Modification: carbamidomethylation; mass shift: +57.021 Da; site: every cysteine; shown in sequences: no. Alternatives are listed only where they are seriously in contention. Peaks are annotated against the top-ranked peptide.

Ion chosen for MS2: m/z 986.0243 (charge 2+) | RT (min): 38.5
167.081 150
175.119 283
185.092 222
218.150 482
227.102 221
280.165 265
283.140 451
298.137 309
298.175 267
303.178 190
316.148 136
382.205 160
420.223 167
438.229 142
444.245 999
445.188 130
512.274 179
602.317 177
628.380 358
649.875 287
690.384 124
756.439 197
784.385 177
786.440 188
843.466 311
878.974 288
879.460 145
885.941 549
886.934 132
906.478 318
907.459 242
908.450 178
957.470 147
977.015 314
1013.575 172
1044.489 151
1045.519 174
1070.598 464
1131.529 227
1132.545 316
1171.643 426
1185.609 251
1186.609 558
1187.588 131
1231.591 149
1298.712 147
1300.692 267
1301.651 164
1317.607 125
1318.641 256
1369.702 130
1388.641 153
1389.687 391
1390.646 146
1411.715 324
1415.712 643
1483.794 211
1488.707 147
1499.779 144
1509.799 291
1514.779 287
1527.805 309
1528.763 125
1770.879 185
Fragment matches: 175.119 [y1], 280.165 [internal PSL-H2O], 298.175 [internal PSL], 438.229 [b5-H2O], 512.274 [internal PSLVD], 628.380 [y5], 756.439 [y7], 843.466 [y8], 906.478 [y18++], 1013.575 [y10], 1070.598 [y11], 1171.643 [y12], 1300.692 [y13], 1415.712 [y14], 1514.779 [y15]
Top candidate: SAPSLVDETGGLSGAPVKER picked at isotope +1 (strong, 90%)
PTMs: none
Calculated mass: 1969.0116 Da
Cleavages seen: 11 of 19
Measured neutral mass: 1970.034 Da (M+1 peak)
Likely also present: VDTEIDKRLDALGTPEAK (2+), giving 218.150 [y2], 444.245 [y4], 602.317 [y6], 786.440 [y8], 1185.609 [b10], 1527.805 [b14]

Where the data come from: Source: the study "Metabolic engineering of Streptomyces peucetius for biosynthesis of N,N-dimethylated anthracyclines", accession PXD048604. Taxonomy: Streptomyces peucetius subsp. caesius. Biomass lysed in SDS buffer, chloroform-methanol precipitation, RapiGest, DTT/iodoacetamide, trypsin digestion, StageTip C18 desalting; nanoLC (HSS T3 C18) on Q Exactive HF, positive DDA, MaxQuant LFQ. Peptides were produced with trypsin as the protease. Note that the data were acquired on Q Exactive HF with HCD fragmentation.